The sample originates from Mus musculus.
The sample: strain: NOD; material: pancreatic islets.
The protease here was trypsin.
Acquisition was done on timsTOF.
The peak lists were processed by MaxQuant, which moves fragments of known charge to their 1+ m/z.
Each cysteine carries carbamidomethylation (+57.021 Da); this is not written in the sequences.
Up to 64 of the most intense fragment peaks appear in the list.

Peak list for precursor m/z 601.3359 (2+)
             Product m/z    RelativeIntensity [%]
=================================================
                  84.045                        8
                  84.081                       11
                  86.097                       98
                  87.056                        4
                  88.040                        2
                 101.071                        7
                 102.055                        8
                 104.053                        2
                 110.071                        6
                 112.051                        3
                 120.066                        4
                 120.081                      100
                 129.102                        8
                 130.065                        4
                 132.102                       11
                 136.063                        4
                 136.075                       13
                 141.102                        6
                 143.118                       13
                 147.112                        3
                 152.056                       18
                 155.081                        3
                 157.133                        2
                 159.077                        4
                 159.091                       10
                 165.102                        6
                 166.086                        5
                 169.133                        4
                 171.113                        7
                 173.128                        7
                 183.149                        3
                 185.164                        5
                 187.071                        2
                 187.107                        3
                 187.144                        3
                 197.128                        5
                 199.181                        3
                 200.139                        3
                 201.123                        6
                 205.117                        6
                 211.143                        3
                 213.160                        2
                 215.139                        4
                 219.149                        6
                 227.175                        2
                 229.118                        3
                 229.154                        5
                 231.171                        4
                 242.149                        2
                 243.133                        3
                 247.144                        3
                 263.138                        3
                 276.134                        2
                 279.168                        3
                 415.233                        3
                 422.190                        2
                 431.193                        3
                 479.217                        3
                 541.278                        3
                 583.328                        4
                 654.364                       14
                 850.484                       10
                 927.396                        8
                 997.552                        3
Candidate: APLVCLPVFVS
Conf.: tentative, 40%
Observed mass: 1200.657 Da
Fragment ions: 86.097 imm L/I, 88.040 y1-H2O, 120.081 imm F, 141.102 a2, 169.133 internal-PV-CO, 183.149 internal-PL-CO, 185.164 internal-LV-CO, 187.107 y2-H2O, 197.128 internal-PV, 205.117 y2, 211.143 internal-PL, 213.160 internal-LV, 219.149 internal-VF-CO, 247.144 internal-VF, 541.278 b5, 583.328 internal-PLVCL, 654.364 b6, 850.484 b8, 997.552 b9